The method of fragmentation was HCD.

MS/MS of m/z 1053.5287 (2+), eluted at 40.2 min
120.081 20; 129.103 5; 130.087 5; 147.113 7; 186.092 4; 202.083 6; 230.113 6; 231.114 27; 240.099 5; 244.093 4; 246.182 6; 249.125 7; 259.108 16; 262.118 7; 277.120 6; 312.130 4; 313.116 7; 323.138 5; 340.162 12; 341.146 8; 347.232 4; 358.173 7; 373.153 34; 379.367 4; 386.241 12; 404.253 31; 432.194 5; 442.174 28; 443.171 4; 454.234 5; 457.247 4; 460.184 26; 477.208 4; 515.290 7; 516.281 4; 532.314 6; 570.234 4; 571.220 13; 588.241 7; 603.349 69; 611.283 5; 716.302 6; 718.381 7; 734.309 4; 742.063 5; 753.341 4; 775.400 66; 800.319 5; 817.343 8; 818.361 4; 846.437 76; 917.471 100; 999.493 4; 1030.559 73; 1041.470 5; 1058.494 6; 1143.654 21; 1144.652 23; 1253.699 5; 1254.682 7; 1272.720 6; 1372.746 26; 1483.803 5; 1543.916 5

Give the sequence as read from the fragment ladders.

The 2+ precursor ion, m/z 1053.5287, has neutral mass 2105.043 Da.

Reading from the C-terminal end, the y series starts at water plus a proton (19.018):
y1 147.113: +128.095 = K
y2 246.182: +99.069 = V
y3 347.232: +101.050 = T
y4 404.253: +57.021 = G
y5 532.314: +128.061 = Q
y6 603.349: +71.035 = A
y7 718.381: +115.032 = D
y8 775.400: +57.019 = G
y9 846.437: +71.037 = A
y10 917.471: +71.034 = A
y11 1030.559: +113.088 = L/I
y12 1143.654: +113.095 = L/I
y14 1372.746: +229.092 = a gap that fits Q + T (order open)
From the last y ion to the whole peptide (MH+): 733.30 = a gap, left open

Stepping through the b ions from the N-terminus, beginning from a proton (1.007):
b2 277.120: +276.113 = a gap that fits E + F (order open)
b(n) 734.309: +457.189 = a gap, left open

The steps fix <276.113><457.189><229.092>LLAAGDAQGTVK, where a mass stands for residues that they leave open. Mass does not tell L from I, so L stands for either.

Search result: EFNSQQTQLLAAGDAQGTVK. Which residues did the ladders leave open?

EF weighs 276.111, for the gap of 276.113.
NSQQ weighs 457.192, for the gap of 457.189.
TQ weighs 229.106, for the gap of 229.092.
Calculated mass 2105.039 Da; observed 2105.043 Da.

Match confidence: almost certain, 99%
Fragment matches:
917.471,y10
846.437,y9
1030.559,y11
603.349,y6
775.400,y8
373.153,b3-H2O
404.253,y4
1372.746,y14
460.184,b4-H2O
1144.652,y12 iso1
1143.654,y12
120.081,immonium F
259.108,b2-H2O
386.241,y4-H2O
340.162,internal-QQT-H2O
817.343,b7-H2O
249.125,a2
515.290,y5-NH3
147.113,y1
1254.682,y13-NH3
358.173,internal-QQT
718.381,y7
262.118,internal-FN
588.241,b5-H2O
246.182,y2
202.083,internal-NS
716.302,b6-H2O
277.120,b2
532.314,y5
230.113,internal-QT
1058.494,b9-H2O
130.087,y1-NH3
1253.699,y13-H2O
1483.803,y15-NH3
129.103,y1-H2O
347.232,y3
734.309,b6
244.093,internal-AGD